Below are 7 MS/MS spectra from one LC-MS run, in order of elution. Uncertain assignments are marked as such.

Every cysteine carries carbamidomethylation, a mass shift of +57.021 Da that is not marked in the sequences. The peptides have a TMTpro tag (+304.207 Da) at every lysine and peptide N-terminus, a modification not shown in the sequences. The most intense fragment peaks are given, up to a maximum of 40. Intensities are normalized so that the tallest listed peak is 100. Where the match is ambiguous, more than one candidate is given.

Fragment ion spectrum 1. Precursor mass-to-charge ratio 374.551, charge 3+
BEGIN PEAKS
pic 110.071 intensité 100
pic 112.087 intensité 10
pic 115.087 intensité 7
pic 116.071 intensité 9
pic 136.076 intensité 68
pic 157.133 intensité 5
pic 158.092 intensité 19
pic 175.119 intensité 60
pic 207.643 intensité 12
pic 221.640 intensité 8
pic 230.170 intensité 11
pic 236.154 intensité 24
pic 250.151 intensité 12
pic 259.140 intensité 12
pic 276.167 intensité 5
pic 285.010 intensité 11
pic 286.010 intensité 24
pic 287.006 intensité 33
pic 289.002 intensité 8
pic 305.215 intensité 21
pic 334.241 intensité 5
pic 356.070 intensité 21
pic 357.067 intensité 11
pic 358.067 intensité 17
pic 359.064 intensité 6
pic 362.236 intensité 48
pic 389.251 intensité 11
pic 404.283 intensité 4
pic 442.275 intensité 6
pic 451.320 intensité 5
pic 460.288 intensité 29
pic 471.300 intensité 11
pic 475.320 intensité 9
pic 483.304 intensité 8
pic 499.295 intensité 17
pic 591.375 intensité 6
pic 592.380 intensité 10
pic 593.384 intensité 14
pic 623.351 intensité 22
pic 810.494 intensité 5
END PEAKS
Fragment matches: y1 175.12, y2 276.17, y3 389.25, y4 460.29, y5 623.35, b1 362.24, b2 499.30, b2^2+ 250.15, y1-NH3 158.09, y2-NH3 259.14, y4-H2O 442.28, y4-H2O^2+ 221.64, a1 334.24, a2 471.30, immonium H 110.07, immonium R-NH3 112.09, immonium Y 136.08, cleaved tag 305.22
Assignment: GHYAITR
Estimated confidence: near certain
Other candidates: none in contention
Theoretical neutral mass: 1120.6314 Da; From protein: E3 ubiquitin-protein ligase RNF216 (RNF216, Q9NWF9)

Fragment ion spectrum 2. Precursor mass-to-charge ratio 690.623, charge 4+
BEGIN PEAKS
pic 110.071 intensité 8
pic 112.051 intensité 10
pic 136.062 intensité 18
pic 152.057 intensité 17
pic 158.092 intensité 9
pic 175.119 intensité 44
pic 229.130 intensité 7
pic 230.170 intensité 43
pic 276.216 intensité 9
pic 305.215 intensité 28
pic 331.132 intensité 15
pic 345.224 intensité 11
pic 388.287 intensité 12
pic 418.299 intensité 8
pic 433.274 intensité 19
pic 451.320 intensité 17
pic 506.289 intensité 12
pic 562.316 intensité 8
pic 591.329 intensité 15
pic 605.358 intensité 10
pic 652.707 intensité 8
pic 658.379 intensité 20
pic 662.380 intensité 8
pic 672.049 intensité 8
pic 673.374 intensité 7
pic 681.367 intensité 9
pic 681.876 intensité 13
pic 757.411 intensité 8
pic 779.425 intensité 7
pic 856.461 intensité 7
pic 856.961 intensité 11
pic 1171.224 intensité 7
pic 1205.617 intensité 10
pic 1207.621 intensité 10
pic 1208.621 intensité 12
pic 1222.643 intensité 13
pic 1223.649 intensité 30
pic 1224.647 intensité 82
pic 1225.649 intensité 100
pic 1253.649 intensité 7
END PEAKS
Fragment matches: y1 451.32, y12^2+ 757.41, y14^2+ 856.46, b2 506.29, b3 605.36, b5 779.43, cleaved tag 305.22, y14^2+ iso1 856.96
Assignment: SNVSSPATPTASSSSSTTPTRK
Estimated confidence: very likely
Other candidates: none in contention
Theoretical neutral mass: 2758.4594 Da; From protein: TP53-binding protein 1 (TP53BP1, Q12888)

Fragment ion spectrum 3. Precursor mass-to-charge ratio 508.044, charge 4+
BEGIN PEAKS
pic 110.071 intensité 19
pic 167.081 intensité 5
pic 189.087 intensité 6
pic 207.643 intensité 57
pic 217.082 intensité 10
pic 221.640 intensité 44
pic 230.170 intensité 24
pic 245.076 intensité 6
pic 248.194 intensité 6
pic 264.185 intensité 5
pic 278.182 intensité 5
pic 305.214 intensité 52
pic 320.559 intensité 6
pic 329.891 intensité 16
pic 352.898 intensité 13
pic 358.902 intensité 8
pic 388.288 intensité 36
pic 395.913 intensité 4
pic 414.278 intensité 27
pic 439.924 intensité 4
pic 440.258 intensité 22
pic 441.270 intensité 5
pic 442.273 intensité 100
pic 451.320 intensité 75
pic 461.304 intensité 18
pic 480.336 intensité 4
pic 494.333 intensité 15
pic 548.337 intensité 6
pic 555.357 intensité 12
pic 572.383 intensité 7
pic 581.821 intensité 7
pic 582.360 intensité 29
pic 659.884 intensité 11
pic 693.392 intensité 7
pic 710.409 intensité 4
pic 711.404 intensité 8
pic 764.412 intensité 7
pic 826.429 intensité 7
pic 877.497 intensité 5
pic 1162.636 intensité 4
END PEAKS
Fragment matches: y1 451.32, y2 582.36, y3 711.40, y4 826.43, b1 442.27, b1^2+ 221.64, b2 555.36, b2^2+ 278.18, b3^2+ 494.33, b3^3+ 329.89, b4^3+ 358.90, b6^2+ 659.88, b6^3+ 440.26, y3-H2O 693.39, a1 414.28, int. SE-CO 189.09, int. SE 217.08, int. ED 245.08, int. KSED 764.41, immonium H 110.07, cleaved tag 305.21
Assignment: HLKSEDEMK
Estimated confidence: near certain
Other candidates: none in contention
Theoretical neutral mass: 2028.1495 Da; From protein: Myoglobin (MB, P02144)

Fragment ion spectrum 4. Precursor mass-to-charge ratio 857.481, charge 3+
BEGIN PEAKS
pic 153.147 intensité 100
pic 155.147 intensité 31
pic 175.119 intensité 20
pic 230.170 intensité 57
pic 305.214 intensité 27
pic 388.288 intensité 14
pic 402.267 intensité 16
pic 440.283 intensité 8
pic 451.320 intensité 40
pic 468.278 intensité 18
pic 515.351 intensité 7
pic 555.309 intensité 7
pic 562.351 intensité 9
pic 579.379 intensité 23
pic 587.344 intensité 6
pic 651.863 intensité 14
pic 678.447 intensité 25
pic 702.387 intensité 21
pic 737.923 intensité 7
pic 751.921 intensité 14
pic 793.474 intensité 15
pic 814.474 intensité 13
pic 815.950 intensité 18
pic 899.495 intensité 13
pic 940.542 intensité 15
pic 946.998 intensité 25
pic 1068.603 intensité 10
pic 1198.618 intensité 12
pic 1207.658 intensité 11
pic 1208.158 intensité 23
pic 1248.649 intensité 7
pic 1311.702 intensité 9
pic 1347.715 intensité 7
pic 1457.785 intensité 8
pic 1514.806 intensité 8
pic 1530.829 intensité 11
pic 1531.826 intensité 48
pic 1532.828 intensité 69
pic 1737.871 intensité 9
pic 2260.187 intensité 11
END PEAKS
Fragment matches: y1 451.32, y2 579.38, y3 678.45, y4 793.47, y5 940.54, y6 1068.60, b1 468.28, b2 555.31, b5^2+ 587.34, b6^2+ 651.86, b7^2+ 702.39, b8^2+ 751.92, b9^2+ 815.95, b11^2+ 947.00, y2-NH3 562.35, a1 440.28, cleaved tag 305.21
Assignment: YSGKEETVQFDVQK
Estimated confidence: near certain
Other candidates: none in contention
Theoretical neutral mass: 2569.4210 Da; From protein: Collagen alpha-1(XXI) chain (COL21A1, Q96P44)

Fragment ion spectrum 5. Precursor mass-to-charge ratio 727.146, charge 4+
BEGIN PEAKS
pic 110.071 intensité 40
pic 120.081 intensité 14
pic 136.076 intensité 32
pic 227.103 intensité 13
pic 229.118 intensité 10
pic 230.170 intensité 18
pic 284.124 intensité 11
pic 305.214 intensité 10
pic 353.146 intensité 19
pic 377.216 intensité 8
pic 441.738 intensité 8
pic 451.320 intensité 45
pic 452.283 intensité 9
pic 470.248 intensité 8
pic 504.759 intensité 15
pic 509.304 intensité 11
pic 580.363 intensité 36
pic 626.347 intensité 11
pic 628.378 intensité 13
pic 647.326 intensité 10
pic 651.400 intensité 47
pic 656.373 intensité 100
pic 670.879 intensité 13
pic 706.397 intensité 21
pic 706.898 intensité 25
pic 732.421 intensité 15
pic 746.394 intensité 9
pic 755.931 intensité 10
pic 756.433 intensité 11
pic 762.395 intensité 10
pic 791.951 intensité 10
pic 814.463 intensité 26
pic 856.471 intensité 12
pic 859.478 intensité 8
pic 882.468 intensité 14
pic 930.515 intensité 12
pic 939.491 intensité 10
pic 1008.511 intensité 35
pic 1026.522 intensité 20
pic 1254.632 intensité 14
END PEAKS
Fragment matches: y7 647.33, y8 746.39, y9 859.48, y10 930.52, b10^2+ 670.88, b11^2+ 706.40, b12^2+ 755.93, immonium H 110.07, immonium F 120.08, cleaved tag 305.21, b11^2+ iso1 706.90, b12^2+ iso1 756.43
Assignment: GRPGPETDLLAVAEHQALVFGGGPGR
Estimated confidence: very likely
Other candidates: none in contention
Theoretical neutral mass: 2904.5531 Da; From protein: BLOC-1-related complex subunit 6 (BORCS6, Q96GS4)
Another precursor seems to contribute: FGFPEGSVELYAEK [z=3] - y1 451.32, b2 509.30, y2 580.36, y3 651.40, b3 656.37, y4 814.46, b5 882.47, b6 939.49, b7 1026.52, b9 1254.63

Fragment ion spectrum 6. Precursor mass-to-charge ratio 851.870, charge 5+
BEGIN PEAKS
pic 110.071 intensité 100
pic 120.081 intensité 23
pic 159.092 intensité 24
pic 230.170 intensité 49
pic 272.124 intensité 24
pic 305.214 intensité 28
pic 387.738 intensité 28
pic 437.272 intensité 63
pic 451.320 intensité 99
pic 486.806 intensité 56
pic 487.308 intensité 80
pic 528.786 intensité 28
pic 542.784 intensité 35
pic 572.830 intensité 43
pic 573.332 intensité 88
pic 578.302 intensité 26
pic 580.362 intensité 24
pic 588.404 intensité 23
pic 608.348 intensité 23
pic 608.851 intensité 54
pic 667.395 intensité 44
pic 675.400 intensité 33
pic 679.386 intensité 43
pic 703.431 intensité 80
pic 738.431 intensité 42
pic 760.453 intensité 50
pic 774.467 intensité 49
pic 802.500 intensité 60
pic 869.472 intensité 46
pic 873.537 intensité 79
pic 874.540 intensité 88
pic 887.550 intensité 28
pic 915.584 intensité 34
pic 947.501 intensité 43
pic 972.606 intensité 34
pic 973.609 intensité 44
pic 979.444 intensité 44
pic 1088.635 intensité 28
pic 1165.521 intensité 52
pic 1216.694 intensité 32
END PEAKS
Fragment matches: y1 451.32, b6 947.50, b7^2+ 542.78, b8^2+ 578.30, immonium H 110.07, cleaved tag 305.21
Assignment: DLIDEGHAATQLVNQLHDVVVENNLSDKQK
Estimated confidence: toss-up
Other candidates: none in contention
Another precursor seems to contribute: ELQVLDGANIQSIMASEK [z=3] - y2 580.36, y3 667.40, b3 675.40, y4 738.43, b4 774.47, y5 869.47, b5 887.55

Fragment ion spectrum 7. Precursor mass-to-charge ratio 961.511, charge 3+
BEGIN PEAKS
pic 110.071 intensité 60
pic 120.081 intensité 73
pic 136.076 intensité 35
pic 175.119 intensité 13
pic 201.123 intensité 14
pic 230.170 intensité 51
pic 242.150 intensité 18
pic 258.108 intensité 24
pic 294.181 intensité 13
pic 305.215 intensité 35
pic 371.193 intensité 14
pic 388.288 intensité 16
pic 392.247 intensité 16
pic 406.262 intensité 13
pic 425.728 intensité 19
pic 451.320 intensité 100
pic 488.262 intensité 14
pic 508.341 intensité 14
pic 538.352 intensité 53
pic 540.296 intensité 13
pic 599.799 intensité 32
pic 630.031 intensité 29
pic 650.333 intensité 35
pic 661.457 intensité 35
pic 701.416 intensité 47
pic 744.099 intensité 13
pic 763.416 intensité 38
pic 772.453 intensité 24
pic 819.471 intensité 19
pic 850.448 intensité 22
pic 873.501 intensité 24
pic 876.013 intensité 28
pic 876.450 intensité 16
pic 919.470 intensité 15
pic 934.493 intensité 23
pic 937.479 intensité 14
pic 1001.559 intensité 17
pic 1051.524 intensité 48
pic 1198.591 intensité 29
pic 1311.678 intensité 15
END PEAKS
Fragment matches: y1 451.32, y2 538.35, y3 701.42, y4 772.45, y5 873.50, y6 1001.56, b1 406.26, b3 650.33, b4 763.42, b5 850.45, b6 937.48, b7 1051.52, b8 1198.59, b9 1311.68, b6-H2O 919.47, int. LS 201.12, int. LQ 242.15, int. QE 258.11, int. LQE 371.19, immonium F 120.08, immonium Y 136.08, cleaved tag 305.22
Assignment: TEDLSSNFLSLQEIQTAYSK
Estimated confidence: near certain
Other candidates: none in contention
Theoretical neutral mass: 2881.5206 Da; From protein: Myotubularin-related protein 12 (MTMR12, Q9C0I1)

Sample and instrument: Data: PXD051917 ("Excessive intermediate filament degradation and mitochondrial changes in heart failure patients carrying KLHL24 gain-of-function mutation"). The sample was prepared from Homo sapiens. The peptides result from digestion with trypsin. Instrument: Orbitrap Exploris 480, HCD.